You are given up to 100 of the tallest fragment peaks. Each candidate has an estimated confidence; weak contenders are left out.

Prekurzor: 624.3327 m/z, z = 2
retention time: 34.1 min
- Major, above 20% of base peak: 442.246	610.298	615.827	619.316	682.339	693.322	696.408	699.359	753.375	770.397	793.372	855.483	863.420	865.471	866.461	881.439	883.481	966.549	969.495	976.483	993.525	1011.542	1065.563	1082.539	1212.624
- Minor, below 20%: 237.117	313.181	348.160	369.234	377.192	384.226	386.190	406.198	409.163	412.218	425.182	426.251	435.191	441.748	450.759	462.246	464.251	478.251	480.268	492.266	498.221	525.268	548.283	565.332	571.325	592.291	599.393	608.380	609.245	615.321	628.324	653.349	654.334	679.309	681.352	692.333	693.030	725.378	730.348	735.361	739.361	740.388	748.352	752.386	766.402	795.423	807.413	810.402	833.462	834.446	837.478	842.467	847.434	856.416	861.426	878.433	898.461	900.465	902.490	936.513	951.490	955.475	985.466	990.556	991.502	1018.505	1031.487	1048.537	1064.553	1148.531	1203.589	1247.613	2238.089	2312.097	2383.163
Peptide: QEEKIAALQAF
How sure: 0.99
Formula: C56H90N14O18
Precursor error: -3.9 ppm
Share of listed intensity explained: 49%
Backbone bonds with an ion: 6 of 10
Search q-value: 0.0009
From protein: Spectrin alpha chain, non-erythrocytic 1 (SPTAN1, Q13813)
Protein positions: 1497-1507
Protein's organism: Homo sapiens
Peak assignments:
  237.117 y2
  313.181 ALQ internal
  348.160 y3-NH3
  377.192 b7-NH3^2
  384.226 AALQ internal
  442.246 b8^2
  478.251 y4
  498.221 b4-NH3
  615.321 parent-H2O^2
  615.827 parent-NH3^2
  628.324 b5
  681.352 b6-H2O
  682.339 b6-NH3
  699.359 b6
  752.386 b7-H2O
  753.375 b7-NH3
  770.397 b7
  855.483 a8
  865.471 b8-H2O
  866.461 b8-NH3
  883.481 b8
  990.556 y9
  993.525 b9-H2O
  1011.542 b9
  1064.553 b10-H2O
  1065.563 b10-NH3

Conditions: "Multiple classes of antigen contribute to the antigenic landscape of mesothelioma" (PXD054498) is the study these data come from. The sample was taken from Homo sapiens. Experimental condition: material: pleural effusion cells; clinical group: epithelioid malignant pleural mesothelioma; extract: HLA class I peptides (W6/32 immunoprecipitation). The peptides under study were measured in the absence of a protease digestion step. Spectra were acquired on Bruker Daltonics timsTOF series.